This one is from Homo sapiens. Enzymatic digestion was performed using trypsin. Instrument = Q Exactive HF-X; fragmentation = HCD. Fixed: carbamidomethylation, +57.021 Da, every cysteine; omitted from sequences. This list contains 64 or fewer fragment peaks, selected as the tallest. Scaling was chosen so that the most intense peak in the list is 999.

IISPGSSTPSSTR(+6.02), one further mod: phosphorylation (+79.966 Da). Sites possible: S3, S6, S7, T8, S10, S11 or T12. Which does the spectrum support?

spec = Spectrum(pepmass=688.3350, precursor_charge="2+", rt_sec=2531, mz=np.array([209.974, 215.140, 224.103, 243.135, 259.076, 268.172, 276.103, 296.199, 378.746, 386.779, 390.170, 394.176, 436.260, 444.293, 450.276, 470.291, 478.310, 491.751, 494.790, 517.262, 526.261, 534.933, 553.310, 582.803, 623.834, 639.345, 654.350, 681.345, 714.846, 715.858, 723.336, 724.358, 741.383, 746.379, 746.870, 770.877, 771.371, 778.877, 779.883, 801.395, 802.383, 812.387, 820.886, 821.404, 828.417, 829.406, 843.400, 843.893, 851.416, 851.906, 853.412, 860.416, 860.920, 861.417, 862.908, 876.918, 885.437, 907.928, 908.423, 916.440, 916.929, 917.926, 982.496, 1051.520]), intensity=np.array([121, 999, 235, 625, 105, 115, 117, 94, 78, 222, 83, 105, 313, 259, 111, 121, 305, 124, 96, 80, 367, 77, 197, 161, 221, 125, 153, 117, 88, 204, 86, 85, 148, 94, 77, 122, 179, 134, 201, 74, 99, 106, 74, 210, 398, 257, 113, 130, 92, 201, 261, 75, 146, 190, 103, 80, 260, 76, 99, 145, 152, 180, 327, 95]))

Judged by y8 at 828.417, y9 at 885.437 and y10 at 982.496, the fit is to S3 and not to S6. S3, not S7, is consistent with y8 at 828.417, y9 at 885.437 and y10 at 982.496. It is S3, and not T8, that fits y8 at 828.417, y9 at 885.437 and y10 at 982.496. The peptide is IIS(+79.97)PGSSTPSSTR(+6.02); the site is S3.

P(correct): 99%
Ions assigned: 553.310: y5 | 654.350: y6 | 741.383: y7 | 828.417: y8 | 885.437: y9 | 982.496: y10 | 491.751: y10(2+) | 394.176: b3 | 724.358: y7-NH3 | 1051.520: y11-H3PO4 | 526.261: y11-H3PO4(2+) | 582.803: y12-H3PO4(2+) | 296.199: b3-H3PO4 | 450.276: b5-H3PO4 | 639.345: precursor-H3PO4(2+)